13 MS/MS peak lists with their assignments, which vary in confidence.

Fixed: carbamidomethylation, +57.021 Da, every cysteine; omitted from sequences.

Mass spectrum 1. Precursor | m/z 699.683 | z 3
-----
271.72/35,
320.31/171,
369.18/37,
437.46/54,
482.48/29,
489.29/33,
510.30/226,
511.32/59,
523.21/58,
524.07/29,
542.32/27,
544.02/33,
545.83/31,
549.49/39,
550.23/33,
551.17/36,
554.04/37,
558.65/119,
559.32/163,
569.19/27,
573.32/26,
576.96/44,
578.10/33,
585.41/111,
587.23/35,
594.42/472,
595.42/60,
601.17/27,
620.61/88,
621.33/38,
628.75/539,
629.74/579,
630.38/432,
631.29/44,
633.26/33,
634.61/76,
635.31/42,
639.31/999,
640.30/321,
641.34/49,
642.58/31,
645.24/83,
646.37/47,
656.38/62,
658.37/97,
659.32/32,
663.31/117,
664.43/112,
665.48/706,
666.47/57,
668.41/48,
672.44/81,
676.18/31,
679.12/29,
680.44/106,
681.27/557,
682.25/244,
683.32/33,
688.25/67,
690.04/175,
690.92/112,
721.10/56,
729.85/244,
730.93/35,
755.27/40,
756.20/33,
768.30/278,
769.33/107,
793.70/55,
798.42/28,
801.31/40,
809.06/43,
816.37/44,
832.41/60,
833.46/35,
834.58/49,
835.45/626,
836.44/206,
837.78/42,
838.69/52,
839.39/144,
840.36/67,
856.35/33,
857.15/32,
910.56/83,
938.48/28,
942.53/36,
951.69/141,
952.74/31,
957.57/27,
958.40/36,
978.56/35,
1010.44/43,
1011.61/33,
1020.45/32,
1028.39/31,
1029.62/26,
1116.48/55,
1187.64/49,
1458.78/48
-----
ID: ATGTGGAAASASAAAAAAEPPGGGVR
Certainty: 90%
Other candidates: n/a
Neutral mass: 2096.027 Da
Assigned peaks: 320.31 (y7++) | 542.32 (y6) | 558.65 (b15++) | 569.19 (b8-H2O) | 585.41 (b16-H2O++) | 587.23 (b8) | 594.42 (b16++) | 629.74 (b17++) | 639.31 (y7) | 640.30 (y7 isotope) | 658.37 (b9) | 659.32 (b9 isotope) | 665.48 (b18++) | 729.85 (b19++) | 768.30 (y8) | 769.33 (y8 isotope) | 816.37 (b11) | 839.39 (y9) | 840.36 (y9 isotope) | 910.56 (y10) | 1116.48 (b15) | 1187.64 (b16) | 1458.78 (b19)

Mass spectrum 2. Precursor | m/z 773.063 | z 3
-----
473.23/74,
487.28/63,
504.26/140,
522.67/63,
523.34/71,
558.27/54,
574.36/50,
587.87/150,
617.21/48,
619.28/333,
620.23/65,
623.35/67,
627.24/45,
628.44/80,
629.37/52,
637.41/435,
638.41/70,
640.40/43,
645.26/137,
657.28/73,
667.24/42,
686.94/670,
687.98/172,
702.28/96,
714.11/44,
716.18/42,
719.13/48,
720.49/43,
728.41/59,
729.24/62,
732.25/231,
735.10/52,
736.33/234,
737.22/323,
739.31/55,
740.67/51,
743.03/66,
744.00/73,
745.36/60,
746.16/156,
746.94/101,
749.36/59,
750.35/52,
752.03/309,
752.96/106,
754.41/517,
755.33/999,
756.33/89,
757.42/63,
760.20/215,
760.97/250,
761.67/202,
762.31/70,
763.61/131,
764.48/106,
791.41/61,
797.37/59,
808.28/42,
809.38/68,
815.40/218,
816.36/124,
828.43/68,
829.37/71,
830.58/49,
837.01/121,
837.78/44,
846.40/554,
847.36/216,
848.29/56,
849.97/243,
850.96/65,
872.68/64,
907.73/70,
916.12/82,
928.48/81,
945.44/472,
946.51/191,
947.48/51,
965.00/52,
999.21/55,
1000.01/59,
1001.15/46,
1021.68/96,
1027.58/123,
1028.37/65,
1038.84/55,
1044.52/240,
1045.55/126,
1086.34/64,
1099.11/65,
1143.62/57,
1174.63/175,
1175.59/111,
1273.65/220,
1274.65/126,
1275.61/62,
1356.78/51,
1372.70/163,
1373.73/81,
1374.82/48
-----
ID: GIAGGMSAGLPDFVVVNLDDLEK
Certainty: 99%
Other candidates: n/a
Neutral mass: 2316.167 Da
Assigned peaks: 504.26 (y4) | 574.36 (b7) | 587.87 (b13++) | 619.28 (y5) | 620.23 (y5 isotope) | 627.24 (b8-H2O) | 637.41 (b14++) | 645.26 (b8) | 686.94 (b15++) | 702.28 (b9) | 732.25 (y6) | 736.33 (b16++) | 752.03 (y13++) | 797.37 (b10-H2O) | 815.40 (b10) | 816.36 (b10 isotope) | 829.37 (y7-NH3) | 837.01 (y15++) | 846.40 (y7) | 847.36 (y7 isotope) | 849.97 (b18++) | 916.12 (y17++) | 928.48 (y8-NH3) | 945.44 (y8) | 946.51 (y8 isotope) | 965.00 (b20++) | 1021.68 (b21++) | 1027.58 (b12 or y9-NH3) | 1044.52 (y9) | 1045.55 (y9 isotope) | 1143.62 (y10) | 1174.63 (b13) | 1175.59 (b13 isotope) | 1273.65 (b14) | 1274.65 (b14 isotope) | 1372.70 (b15) | 1373.73 (b15 isotope)

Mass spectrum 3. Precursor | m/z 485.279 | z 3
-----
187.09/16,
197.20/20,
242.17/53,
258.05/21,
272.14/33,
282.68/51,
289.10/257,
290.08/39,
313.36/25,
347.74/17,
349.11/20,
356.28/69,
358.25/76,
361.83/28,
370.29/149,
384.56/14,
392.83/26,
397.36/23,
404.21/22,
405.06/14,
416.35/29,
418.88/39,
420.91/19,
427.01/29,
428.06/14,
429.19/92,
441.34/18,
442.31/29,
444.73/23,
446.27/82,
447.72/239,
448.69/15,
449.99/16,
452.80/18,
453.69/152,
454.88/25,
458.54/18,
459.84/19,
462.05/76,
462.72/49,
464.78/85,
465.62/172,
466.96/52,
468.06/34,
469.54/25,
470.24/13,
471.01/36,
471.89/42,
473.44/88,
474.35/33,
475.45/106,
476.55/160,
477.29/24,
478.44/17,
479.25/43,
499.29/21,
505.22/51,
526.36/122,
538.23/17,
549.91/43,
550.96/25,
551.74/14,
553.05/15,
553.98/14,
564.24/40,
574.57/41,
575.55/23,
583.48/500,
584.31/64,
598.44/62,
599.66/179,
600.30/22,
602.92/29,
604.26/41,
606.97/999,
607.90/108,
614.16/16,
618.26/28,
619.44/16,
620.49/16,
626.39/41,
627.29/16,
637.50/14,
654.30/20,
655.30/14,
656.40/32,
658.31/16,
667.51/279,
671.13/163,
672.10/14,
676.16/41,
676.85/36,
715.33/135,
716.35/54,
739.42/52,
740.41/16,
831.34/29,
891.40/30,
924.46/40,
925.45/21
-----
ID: IKNNRIPLTDNR
Certainty: 99%
Other candidates: n/a
Neutral mass: 1452.815 Da
Assigned peaks: 242.17 (b2) | 289.10 (y2) | 356.28 (b3) | 358.25 (y6++) | 370.29 (b6++) | 404.21 (y3) | 447.72 (y11+++) | 475.45 (b8++) | 505.22 (y4) | 549.91 (y9++) | 583.48 (b10++) | 600.30 (y5-H2O) | 606.97 (y10++) | 618.26 (y5) | 626.39 (b5) | 627.29 (b5 isotope) | 671.13 (y11++) | 715.33 (y6) | 716.35 (y6 isotope) | 739.42 (b6) | 740.41 (b6 isotope)

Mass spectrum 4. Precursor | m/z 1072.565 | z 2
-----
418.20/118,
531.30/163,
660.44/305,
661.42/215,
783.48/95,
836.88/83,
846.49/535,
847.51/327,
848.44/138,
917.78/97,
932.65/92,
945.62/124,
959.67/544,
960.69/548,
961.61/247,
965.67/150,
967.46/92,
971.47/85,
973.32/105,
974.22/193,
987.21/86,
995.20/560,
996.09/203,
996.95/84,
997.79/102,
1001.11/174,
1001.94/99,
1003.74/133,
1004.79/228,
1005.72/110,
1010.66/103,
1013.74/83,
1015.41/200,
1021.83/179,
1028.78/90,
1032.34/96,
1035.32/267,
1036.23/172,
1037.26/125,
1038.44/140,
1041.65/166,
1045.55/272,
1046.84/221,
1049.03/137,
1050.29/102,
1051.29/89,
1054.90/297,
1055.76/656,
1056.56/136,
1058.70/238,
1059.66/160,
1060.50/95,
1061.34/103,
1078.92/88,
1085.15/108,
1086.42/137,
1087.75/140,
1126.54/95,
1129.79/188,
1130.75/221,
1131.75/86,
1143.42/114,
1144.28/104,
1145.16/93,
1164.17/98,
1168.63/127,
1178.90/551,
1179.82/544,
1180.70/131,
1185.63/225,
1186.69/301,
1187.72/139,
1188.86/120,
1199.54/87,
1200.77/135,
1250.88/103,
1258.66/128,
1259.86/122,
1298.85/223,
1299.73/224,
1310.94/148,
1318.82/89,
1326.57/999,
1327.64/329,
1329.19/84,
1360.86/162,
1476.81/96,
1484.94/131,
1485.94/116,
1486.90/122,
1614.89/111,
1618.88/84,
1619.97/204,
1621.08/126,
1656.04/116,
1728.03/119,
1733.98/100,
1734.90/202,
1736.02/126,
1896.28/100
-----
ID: VVLVDGSDTEAVLWELSVGR
Certainty: 99%
Other candidates: n/a
Neutral mass: 2143.115 Da
Assigned peaks: 418.20 (y4) | 531.30 (y5) | 660.44 (y6) | 846.49 (y7) | 847.51 (y7 isotope) | 959.67 (y8) | 1041.65 (y9-NH3) | 1058.70 (y9) | 1059.66 (y9 isotope) | 1129.79 (y10) | 1185.63 (b12) | 1258.66 (y11) | 1259.86 (y11 isotope) | 1298.85 (b13) | 1299.73 (b13 isotope) | 1484.94 (b14) | 1485.94 (b14 isotope) | 1618.88 (y15) | 1733.98 (y16)

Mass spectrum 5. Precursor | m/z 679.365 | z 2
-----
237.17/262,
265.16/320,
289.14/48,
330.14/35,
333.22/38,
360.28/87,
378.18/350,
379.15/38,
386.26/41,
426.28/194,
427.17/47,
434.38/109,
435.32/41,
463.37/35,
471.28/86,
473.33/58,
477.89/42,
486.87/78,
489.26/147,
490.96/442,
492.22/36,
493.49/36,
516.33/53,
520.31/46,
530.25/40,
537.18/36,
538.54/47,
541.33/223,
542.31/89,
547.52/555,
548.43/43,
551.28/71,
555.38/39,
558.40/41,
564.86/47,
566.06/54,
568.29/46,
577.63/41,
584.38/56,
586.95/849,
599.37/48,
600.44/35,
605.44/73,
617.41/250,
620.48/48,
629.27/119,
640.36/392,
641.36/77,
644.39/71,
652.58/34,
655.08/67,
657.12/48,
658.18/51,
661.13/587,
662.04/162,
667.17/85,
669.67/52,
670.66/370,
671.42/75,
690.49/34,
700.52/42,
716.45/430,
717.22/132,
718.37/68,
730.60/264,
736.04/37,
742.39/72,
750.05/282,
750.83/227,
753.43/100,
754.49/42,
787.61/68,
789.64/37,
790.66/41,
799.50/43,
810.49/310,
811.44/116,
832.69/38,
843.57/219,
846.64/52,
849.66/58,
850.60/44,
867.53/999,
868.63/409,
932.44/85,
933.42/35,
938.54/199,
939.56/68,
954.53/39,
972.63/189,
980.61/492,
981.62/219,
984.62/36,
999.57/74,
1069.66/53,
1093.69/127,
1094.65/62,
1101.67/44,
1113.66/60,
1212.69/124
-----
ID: TYIIGGIVDHNR
Certainty: 99%
Other candidates: n/a
Neutral mass: 1356.715 Da
Assigned peaks: 237.17 (a2) | 265.16 (b2) | 289.14 (y2) | 360.28 (b3-H2O) | 378.18 (b3) | 379.15 (b3 isotope) | 426.28 (y3) | 427.17 (y3 isotope) | 434.38 (y8++) | 463.37 (a4) | 473.33 (b4-H2O) | 490.96 (y9++) | 520.31 (a5) | 541.33 (y4) | 542.31 (y4 isotope) | 547.52 (y10++) | 605.44 (b6) | 640.36 (y5) | 641.36 (y5 isotope) | 670.66 (p-H2O++) | 690.49 (a7) | 700.52 (b7-H2O) | 753.43 (y6) | 754.49 (y6 isotope) | 799.50 (b8-H2O) | 810.49 (y7) | 811.44 (y7 isotope) | 867.53 (y8) | 868.63 (y8 isotope) | 932.44 (b9) | 933.42 (b9 isotope) | 980.61 (y9) | 981.62 (y9 isotope) | 1069.66 (b10) | 1093.69 (y10) | 1094.65 (y10 isotope)

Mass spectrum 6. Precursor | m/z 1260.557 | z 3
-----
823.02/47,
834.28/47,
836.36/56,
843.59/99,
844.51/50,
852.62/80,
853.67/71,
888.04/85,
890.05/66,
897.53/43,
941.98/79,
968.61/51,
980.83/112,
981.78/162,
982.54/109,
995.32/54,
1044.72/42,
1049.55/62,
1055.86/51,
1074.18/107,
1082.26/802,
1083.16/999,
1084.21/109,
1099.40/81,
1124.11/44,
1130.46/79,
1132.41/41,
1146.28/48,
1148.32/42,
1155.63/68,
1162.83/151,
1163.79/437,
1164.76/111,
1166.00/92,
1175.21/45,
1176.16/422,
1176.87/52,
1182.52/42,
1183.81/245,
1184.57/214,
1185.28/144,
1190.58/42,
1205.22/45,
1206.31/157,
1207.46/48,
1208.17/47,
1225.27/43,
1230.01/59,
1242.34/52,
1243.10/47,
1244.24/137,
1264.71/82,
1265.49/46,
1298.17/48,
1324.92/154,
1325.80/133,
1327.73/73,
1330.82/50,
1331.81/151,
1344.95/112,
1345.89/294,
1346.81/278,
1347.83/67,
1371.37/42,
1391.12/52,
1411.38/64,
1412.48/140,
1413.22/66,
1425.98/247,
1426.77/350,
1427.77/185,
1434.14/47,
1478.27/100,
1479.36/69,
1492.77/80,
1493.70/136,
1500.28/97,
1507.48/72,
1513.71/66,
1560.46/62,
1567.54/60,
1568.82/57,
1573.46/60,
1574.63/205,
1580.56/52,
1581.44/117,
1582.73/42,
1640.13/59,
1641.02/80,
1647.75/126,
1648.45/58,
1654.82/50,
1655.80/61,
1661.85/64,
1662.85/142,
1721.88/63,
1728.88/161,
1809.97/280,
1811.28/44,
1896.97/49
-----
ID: unassigned
Neutral mass: 3778.649 Da

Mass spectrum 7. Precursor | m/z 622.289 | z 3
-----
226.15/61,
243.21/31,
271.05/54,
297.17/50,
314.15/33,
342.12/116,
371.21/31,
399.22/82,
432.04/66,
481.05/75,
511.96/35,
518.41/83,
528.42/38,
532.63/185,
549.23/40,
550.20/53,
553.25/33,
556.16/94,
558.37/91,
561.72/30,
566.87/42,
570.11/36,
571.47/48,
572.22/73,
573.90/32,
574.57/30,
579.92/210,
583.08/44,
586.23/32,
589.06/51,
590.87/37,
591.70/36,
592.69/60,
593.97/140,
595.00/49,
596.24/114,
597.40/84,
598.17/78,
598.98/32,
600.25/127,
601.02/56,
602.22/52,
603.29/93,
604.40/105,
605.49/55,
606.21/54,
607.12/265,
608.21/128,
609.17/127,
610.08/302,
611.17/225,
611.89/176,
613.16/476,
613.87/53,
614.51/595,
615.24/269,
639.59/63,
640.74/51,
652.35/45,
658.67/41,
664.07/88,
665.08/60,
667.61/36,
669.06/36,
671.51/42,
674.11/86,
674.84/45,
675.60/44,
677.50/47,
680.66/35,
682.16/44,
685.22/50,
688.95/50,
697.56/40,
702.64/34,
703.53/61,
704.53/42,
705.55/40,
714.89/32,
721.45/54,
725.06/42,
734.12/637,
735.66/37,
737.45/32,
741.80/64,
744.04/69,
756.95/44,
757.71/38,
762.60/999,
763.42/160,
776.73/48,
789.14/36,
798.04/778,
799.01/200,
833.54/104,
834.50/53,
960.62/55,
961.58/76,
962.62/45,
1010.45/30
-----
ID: GAAAAGPSGSDAAAAGPDGHTR
Certainty: 85%
Other candidates: something else (15%)
Neutral mass: 1863.845 Da
Assigned peaks: 271.05 (b4) | 342.12 (b5 or y11+++) | 399.22 (b6) | 532.63 (y18+++) | 556.16 (y19+++) | 579.92 (y20+++) | 603.29 (y21+++) | 604.40 (y13-H2O++) | 613.16 (y13++) | 734.12 (y16++) | 762.60 (y17++) | 798.04 (y18++) | 833.54 (y19++)

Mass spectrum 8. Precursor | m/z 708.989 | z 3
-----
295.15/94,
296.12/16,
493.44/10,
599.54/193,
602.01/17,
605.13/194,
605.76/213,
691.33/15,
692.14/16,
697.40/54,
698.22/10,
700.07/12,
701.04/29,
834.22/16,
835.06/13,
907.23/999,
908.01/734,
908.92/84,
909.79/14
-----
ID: QDGQEQGNAGGTAEGVPPAEGR
Certainty: 30%
Other candidates: something else (70%)
Neutral mass: 2123.945 Da
Assigned peaks: 599.54 (y13++) | 701.04 (b15++)

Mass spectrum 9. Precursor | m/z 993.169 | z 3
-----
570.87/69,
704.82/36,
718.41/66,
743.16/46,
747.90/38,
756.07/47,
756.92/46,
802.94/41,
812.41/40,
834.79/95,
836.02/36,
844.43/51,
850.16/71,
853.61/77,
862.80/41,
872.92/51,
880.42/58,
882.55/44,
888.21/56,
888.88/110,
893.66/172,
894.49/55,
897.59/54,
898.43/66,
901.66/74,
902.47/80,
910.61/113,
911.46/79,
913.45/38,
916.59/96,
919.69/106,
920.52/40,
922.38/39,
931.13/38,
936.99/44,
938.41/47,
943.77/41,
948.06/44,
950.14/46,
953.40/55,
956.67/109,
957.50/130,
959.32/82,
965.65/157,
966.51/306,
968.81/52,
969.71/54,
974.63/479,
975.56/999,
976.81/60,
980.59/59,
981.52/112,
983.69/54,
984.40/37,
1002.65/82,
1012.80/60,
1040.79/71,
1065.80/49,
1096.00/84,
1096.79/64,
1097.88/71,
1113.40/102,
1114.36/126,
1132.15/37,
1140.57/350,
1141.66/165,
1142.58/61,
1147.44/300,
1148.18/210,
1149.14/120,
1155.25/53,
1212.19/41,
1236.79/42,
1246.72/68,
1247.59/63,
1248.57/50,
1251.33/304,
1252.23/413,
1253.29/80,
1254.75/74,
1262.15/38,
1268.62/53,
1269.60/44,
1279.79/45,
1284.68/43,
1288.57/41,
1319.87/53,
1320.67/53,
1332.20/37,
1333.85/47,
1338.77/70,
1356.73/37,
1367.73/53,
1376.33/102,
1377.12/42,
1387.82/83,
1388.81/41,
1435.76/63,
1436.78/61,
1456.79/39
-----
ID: IIIDTNNNPEHFLTTNPYYDSLVVGK
Certainty: 65%
Other candidates: something else (35%)
Neutral mass: 2976.485 Da
Assigned peaks: 898.43 (b8) | 910.61 (b16-H2O++) | 919.69 (b16++) | 959.32 (b17-H2O++ or b17-NH3++) | 1140.57 (y10) | 1141.66 (y10 isotope) | 1254.75 (y11) | 1376.33 (y24++) | 1387.82 (b24++) | 1456.79 (y13)

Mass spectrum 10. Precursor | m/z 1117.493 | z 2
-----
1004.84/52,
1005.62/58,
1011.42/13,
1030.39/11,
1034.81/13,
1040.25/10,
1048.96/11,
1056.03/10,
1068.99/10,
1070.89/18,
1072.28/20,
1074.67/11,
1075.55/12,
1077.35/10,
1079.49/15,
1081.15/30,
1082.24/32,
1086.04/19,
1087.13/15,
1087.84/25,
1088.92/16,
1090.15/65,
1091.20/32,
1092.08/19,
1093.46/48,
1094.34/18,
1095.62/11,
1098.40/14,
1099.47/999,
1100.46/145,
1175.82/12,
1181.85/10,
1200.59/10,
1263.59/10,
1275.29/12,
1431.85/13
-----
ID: no reliable match
Neutral mass: 2232.971 Da

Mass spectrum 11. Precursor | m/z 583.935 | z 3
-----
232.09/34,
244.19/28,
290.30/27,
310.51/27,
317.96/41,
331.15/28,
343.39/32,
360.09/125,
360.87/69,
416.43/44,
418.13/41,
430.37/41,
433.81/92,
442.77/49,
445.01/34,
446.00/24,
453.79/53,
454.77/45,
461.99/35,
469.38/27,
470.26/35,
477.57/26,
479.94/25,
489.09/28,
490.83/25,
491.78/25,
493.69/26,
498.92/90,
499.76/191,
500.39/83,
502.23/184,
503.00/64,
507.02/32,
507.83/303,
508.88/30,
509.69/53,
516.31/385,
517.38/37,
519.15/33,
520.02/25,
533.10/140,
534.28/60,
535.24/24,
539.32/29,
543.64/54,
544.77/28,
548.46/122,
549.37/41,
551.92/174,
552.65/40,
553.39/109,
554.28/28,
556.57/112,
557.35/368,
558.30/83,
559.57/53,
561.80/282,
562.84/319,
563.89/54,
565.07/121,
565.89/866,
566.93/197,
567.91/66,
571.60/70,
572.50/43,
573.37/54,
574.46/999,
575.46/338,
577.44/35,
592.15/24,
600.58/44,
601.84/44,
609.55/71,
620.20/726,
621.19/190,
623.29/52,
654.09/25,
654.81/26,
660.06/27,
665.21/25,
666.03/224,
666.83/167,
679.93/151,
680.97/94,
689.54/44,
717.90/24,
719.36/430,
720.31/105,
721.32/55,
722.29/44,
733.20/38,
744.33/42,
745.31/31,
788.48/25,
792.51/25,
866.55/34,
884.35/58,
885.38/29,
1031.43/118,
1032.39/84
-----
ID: no peptide assigned
Neutral mass: 1748.783 Da

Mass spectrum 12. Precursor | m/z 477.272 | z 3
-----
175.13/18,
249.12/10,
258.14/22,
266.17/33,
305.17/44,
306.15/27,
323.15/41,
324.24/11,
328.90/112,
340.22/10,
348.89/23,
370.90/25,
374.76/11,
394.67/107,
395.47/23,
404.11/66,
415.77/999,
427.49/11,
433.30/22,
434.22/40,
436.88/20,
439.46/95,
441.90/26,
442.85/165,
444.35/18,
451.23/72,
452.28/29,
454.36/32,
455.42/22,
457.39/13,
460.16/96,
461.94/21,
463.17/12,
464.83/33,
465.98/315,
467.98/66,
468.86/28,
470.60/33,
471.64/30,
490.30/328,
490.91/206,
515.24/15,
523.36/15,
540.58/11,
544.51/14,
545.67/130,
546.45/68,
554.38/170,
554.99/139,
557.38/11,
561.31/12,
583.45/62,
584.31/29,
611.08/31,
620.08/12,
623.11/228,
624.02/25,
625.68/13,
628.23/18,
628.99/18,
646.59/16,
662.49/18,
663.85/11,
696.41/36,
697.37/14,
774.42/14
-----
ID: NAHQPPEVLLRR
Certainty: 98%
Other candidates: n/a
Neutral mass: 1428.794 Da
Assigned peaks: 305.17 (b3-H2O) | 328.90 (y5++) | 415.77 (y10+++) | 434.22 (b4-NH3) | 439.46 (y11+++) | 441.90 (y7++) | 451.23 (b4) | 452.28 (b4 isotope) | 490.30 (y8++) | 545.67 (y9-H2O++ or y9-NH3++) | 554.38 (y9++) | 623.11 (y10++)

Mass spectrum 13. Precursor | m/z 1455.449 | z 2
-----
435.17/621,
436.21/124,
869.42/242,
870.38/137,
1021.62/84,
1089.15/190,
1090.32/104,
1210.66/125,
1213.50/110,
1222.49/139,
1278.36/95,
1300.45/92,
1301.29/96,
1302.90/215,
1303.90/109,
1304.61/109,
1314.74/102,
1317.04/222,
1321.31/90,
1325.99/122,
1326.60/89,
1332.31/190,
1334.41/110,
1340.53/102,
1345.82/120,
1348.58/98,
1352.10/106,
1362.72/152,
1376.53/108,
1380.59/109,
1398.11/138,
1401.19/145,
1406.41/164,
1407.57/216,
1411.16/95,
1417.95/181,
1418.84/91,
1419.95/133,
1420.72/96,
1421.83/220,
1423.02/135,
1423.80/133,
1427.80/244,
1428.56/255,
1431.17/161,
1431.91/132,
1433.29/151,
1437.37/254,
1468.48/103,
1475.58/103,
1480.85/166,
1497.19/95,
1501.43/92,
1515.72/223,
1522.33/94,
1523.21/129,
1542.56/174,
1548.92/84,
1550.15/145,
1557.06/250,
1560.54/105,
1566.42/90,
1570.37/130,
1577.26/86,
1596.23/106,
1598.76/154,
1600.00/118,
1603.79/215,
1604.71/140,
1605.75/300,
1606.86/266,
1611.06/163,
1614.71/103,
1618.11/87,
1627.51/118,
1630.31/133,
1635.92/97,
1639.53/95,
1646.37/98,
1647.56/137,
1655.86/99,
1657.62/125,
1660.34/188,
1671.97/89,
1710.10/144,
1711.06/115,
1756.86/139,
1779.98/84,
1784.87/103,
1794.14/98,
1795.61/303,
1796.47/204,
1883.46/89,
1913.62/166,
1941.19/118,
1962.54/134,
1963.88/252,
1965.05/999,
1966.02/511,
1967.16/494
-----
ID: none found
Neutral mass: 2908.883 Da

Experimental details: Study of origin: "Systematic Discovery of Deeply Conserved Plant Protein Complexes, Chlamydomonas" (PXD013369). This one is from Chlamydomonas reinhardtii. Protein digestion was performed with trypsin. Low-resolution MS/MS; allow 0.5 m/z on fragment masses.